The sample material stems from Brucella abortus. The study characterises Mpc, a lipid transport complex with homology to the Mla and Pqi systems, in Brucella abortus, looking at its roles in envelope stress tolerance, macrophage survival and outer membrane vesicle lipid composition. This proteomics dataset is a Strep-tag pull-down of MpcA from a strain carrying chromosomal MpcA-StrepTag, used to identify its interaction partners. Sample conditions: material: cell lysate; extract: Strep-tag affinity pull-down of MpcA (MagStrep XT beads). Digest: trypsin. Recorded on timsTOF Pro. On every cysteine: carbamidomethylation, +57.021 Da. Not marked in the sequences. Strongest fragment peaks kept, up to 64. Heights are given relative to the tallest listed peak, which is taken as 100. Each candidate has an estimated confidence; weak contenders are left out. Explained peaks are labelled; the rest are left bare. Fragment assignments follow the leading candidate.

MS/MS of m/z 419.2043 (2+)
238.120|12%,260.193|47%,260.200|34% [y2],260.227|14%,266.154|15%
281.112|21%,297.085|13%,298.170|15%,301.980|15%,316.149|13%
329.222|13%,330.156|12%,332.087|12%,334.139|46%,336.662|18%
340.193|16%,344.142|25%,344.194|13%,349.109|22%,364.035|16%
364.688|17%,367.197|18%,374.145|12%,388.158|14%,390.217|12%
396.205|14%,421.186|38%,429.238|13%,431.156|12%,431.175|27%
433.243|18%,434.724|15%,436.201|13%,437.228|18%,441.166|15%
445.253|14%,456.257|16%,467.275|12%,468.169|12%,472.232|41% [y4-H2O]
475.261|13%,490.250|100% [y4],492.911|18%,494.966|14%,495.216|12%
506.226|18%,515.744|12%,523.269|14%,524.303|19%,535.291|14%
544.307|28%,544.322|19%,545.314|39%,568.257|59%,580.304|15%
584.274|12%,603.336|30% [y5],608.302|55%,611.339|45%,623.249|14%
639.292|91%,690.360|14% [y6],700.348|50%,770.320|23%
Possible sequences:
1. M[+15.9949]SIDDLK (prob. 90%)
Molecular formula: C34H60N8O14S
Calculated monoisotopic mass: 836.3950 Da
Share of listed intensity explained: 15%
Bonds covered: 4 of 6
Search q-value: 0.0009
From protein: Alkyl hydroperoxide reductase AhpD (ahpD, Q578J2)
Measured neutral mass: 836.394 Da